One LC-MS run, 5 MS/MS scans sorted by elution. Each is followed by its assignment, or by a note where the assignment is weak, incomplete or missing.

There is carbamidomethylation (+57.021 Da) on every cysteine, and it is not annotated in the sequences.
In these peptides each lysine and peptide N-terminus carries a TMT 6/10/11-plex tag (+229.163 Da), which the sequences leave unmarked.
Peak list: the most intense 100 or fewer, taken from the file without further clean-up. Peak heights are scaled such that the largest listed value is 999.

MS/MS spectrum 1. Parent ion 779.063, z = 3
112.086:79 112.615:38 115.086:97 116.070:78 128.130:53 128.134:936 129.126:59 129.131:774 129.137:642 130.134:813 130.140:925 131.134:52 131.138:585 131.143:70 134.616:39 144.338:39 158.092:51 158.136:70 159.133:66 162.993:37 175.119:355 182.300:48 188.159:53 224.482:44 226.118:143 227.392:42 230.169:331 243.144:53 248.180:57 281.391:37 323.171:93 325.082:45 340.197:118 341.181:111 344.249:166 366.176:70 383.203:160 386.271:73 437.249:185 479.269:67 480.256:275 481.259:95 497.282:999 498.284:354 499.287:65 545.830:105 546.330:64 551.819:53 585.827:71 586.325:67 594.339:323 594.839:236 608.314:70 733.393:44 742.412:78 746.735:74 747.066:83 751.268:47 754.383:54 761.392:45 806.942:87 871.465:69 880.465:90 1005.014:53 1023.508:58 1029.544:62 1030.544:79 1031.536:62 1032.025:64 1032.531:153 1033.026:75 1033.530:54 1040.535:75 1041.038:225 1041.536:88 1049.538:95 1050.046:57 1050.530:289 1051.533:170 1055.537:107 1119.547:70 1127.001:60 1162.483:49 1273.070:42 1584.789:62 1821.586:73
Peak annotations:
* 175.119 = y_1
* 497.282 = y_4
* 754.383 = y_6
* 1050.530 = y_9
* 386.271 = b_1
* 761.392 = b_4
* 158.092 = y_1-NH3
* 383.203 = y_3-NH3
* 479.269 = y_4-H2O
* 480.256 = y_4-NH3
* 608.314 = y_5-H2O
* 1119.547 = y_10-H3PO4
* 594.339 = b_6-H3PO4++
* 742.412 = b_9-H3PO4++
* 733.393 = a_4
* 226.118 = internal PQ
* 323.171 = internal PPQ
* 112.086 = immonium R-NH3
* 230.169 = whole tag
* 128.130 = tag reporter
* 128.134 = tag reporter
* 129.126 = tag reporter
* 129.131 = tag reporter
* 129.137 = tag reporter
* 130.134 = tag reporter
* 130.140 = tag reporter
* 131.134 = tag reporter
* 131.138 = tag reporter
* 131.143 = tag reporter
* 481.259 = y_4-NH3 isotope
* 498.284 = y_4 isotope
* 499.287 = y_4 2nd isotope
* 594.839 = b_6-H3PO4++ isotope
* 1051.533 = y_9 isotope
Sequence: RSCQKS[+79.9663]PAQQEPPQR
Assignment confidence: very strong, 99%
Molecular formula: C88[13C]8H162N29[15N]2O32PS
Bonds covered: 6 of 14
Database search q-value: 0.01

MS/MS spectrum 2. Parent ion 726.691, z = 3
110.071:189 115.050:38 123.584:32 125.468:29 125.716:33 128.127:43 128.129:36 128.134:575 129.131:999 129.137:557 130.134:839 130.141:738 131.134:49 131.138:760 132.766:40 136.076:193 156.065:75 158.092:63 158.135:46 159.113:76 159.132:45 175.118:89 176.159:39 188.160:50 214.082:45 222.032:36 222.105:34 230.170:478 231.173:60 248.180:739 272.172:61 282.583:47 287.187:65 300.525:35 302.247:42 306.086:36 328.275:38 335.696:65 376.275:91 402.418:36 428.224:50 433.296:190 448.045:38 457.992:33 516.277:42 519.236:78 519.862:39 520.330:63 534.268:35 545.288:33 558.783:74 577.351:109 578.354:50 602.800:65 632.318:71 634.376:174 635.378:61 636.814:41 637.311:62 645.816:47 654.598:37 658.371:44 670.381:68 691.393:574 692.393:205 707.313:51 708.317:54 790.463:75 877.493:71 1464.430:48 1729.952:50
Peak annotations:
* 376.275 = y_1
* 433.296 = y_2
* 520.330 = y_3
* 577.351 = y_4
* 634.376 = y_5
* 691.393 = y_6
* 790.463 = y_7
* 877.493 = y_8
* 670.381 = b_4-H3PO4
* 335.696 = b_4-H3PO4++
* 558.783 = b_10-H3PO4++
* 645.816 = b_12-H3PO4++
* 230.170 = whole tag
* 128.127 = tag reporter
* 128.129 = tag reporter
* 128.134 = tag reporter
* 129.131 = tag reporter
* 129.137 = tag reporter
* 130.134 = tag reporter
* 130.141 = tag reporter
* 131.134 = tag reporter
* 131.138 = tag reporter
* 231.173 = whole tag isotope
* 578.354 = y_4 isotope
* 635.378 = y_5 isotope
* 692.393 = y_6 isotope
Sequence: RTNS[+79.9663]TGGSSGSSVGGGSGK
Assignment confidence: weak, 55%
Not ruled out: RT[+79.9663]NSTGGSSGSSVGGGSGK [very weak, 20%]; RTNSTGGS[+79.9663]SGSSVGGGSGK [very weak, 10%]; RTNSTGGSS[+79.9663]GSSVGGGSGK [very weak, 10%]
The doubt is over which residue is modified.

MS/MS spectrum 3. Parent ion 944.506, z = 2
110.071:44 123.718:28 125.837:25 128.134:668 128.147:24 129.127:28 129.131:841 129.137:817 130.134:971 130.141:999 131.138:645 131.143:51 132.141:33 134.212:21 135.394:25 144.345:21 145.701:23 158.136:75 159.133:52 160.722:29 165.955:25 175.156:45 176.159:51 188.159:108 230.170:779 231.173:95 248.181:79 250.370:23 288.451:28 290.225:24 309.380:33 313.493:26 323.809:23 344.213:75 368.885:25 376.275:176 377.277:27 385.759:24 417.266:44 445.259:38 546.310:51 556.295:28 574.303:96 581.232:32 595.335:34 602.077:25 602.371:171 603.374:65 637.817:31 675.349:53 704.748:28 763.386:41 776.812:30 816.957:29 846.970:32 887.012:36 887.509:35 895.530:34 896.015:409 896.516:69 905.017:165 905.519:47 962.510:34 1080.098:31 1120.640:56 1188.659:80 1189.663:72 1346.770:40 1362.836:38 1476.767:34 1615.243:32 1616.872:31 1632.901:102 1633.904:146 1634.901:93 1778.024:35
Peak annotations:
* 376.275 = y_1
* 602.371 = y_3
* 344.213 = b_1
* 445.259 = b_2
* 574.303 = b_3
* 675.349 = b_4
* 556.295 = b_3-H2O
* 1188.659 = b_7-H3PO4
* 417.266 = a_2
* 546.310 = a_3
* 230.170 = whole tag
* 128.134 = tag reporter
* 129.127 = tag reporter
* 129.131 = tag reporter
* 129.137 = tag reporter
* 130.134 = tag reporter
* 130.141 = tag reporter
* 131.138 = tag reporter
* 131.143 = tag reporter
* 132.141 = tag reporter isotope
* 231.173 = whole tag isotope
* 377.277 = y_1 isotope
* 603.374 = y_3 isotope
* 1189.663 = b_7-H3PO4 isotope
Sequence: NTETSKS[+79.9663]PEK
Assignment confidence: moderate, 75%
Not ruled out: NTETS[+79.9663]KSPEK [very weak, 20%]
The doubt is over which residue is modified.

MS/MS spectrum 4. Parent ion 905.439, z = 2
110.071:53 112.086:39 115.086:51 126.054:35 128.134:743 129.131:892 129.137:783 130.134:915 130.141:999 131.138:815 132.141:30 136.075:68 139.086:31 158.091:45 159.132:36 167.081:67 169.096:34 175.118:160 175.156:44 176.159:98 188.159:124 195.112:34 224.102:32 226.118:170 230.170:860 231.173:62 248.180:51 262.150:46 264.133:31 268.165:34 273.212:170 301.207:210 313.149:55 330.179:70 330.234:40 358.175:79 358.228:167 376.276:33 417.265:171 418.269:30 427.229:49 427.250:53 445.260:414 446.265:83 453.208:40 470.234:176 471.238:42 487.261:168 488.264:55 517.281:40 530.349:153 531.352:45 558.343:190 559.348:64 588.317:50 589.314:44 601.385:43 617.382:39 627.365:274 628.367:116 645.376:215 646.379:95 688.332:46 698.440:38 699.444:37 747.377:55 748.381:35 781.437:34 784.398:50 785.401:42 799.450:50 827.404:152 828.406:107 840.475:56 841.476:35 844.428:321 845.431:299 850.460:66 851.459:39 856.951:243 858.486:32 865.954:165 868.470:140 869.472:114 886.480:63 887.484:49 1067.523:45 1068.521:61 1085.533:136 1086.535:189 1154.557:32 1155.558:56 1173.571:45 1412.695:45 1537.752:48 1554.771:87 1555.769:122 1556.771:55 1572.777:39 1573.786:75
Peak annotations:
* 175.118 = y_1
* 262.150 = y_2
* 487.261 = y_4
* 747.377 = y_6
* 844.428 = y_7
* 1085.533 = y_10
* 301.207 = b_1
* 358.228 = b_2
* 445.260 = b_3
* 558.343 = b_4
* 158.091 = y_1-NH3
* 470.234 = y_4-NH3
* 827.404 = y_7-NH3
* 1067.523 = y_10-H2O
* 1154.557 = y_11-H3PO4
* 427.250 = b_3-H2O
* 627.365 = b_5-H3PO4
* 781.437 = b_7-H3PO4
* 868.470 = b_8-H3PO4
* 273.212 = a_1
* 330.234 = a_2
* 417.265 = a_3
* 530.349 = a_4
* 195.112 = internal PP
* 226.118 = internal PQ
* 313.149 = internal PQS
* 358.175 = internal PPY
* 112.086 = immonium R-NH3
* 136.075 = immonium Y
* 230.170 = whole tag
* 128.134 = tag reporter
* 129.131 = tag reporter
* 129.137 = tag reporter
* 130.134 = tag reporter
* 130.141 = tag reporter
* 131.138 = tag reporter
* 132.141 = tag reporter isotope
* 231.173 = whole tag isotope
* 418.269 = a_3 isotope
* 446.265 = b_3 isotope
* 471.238 = y_4-NH3 isotope
* 488.264 = y_4 isotope
* 531.352 = a_4 isotope
* 559.348 = b_4 isotope
* 628.367 = b_5-H3PO4 isotope
* 748.381 = y_6 isotope
* 828.406 = y_7-NH3 isotope
* 845.431 = y_7 isotope
* 869.472 = b_8-H3PO4 isotope
Sequence: AGSIS[+79.9663]PGSPPYPQSR
Assignment confidence: moderate, 65%
Not ruled out: AGSISPGS[+79.9663]PPYPQSR [very weak, 30%]
The doubt is over which residue is modified.

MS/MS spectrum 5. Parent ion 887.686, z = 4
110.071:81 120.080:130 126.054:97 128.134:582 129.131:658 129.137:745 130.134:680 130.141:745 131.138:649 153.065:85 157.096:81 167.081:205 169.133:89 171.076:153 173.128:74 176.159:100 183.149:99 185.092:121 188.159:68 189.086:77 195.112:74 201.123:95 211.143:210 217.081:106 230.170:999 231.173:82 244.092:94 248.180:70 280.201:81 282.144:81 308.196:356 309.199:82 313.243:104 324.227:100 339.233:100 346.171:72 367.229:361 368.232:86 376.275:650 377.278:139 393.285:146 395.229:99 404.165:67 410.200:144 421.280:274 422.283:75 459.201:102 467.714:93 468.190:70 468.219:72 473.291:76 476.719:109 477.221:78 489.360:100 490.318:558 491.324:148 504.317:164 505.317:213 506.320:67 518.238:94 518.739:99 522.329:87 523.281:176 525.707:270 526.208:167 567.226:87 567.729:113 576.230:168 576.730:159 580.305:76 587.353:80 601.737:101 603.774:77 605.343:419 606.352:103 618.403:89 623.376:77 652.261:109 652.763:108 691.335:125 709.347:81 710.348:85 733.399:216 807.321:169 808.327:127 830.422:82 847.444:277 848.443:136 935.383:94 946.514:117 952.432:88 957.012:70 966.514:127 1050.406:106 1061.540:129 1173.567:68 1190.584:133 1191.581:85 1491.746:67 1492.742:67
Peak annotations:
* 376.275 = y_1
* 490.318 = y_2
* 605.343 = y_3
* 733.399 = y_4
* 847.444 = y_5
* 946.514 = y_6
* 1061.540 = y_7
* 1190.584 = y_8
* 1491.746 = y_11
* 367.229 = b_1
* 807.321 = b_5
* 404.165 = b_5++
* 935.383 = b_6
* 468.190 = b_6++
* 1050.406 = b_7
* 525.707 = b_7++
* 576.230 = b_8++
* 473.291 = y_2-NH3
* 830.422 = y_5-NH3
* 523.281 = b_3-H3PO4
* 580.305 = b_4-H3PO4
* 709.347 = b_5-H3PO4
* 952.432 = b_7-H3PO4
* 476.719 = b_7-H3PO4++
* 567.226 = b_8-H2O++
* 339.233 = a_1
* 157.096 = internal PS-CO
* 167.081 = internal PS-H2O
* 171.076 = internal TS-H2O
* 173.128 = internal TV-CO
* 183.149 = internal LP-CO
* 185.092 = internal PS
* 189.086 = internal TS
* 195.112 = internal PP
* 201.123 = internal TV
* 211.143 = internal LP
* 217.081 = internal DT
* 244.092 = internal QD
* 282.144 = internal PSP
* 308.196 = internal PPL
* 324.227 = internal PLL
* 395.229 = internal LPSP
* 421.280 = internal PPLL
* 522.329 = internal PPLLT
* 623.376 = internal PPLLTT
* 110.071 = immonium H
* 230.170 = whole tag
* 128.134 = tag reporter
* 129.131 = tag reporter
* 129.137 = tag reporter
* 130.134 = tag reporter
* 130.141 = tag reporter
* 131.138 = tag reporter
* 231.173 = whole tag isotope
* 309.199 = internal PPL isotope
* 368.232 = b_1 isotope
* 377.278 = y_1 isotope
* 422.283 = internal PPLL isotope
* 477.221 = b_7-H3PO4++ isotope
* 491.324 = y_2 isotope
* 526.208 = b_7++ isotope
* 567.729 = b_8-H2O++ isotope
* 576.730 = b_8++ isotope
* 606.352 = y_3 isotope
* 808.327 = b_5 isotope
* 848.443 = y_5 isotope
* 1191.581 = y_8 isotope
* 1492.742 = y_11 isotope
Sequence: HSS[+79.9663]GEQDTSTLPSPPLLTTVEDVNQDNK
Assignment confidence: strong, 90%
Not ruled out: HS[+79.9663]SGEQDTSTLPSPPLLTTVEDVNQDNK [very weak, 5%]
The doubt is over which residue is modified.
Molecular formula: C141[13C]8H242N37[15N]2O58P
Bonds covered: 14 of 27
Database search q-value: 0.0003

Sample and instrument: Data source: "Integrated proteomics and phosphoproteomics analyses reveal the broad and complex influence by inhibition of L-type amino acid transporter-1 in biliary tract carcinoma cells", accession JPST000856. Organism: Homo sapiens. Conditions of this sample: strain: KKU-100; material: biliary tract cancer cells; extract: IMAC phosphopeptide enrichment. Digestion: trypsin. Acquisition instrument: Q Exactive.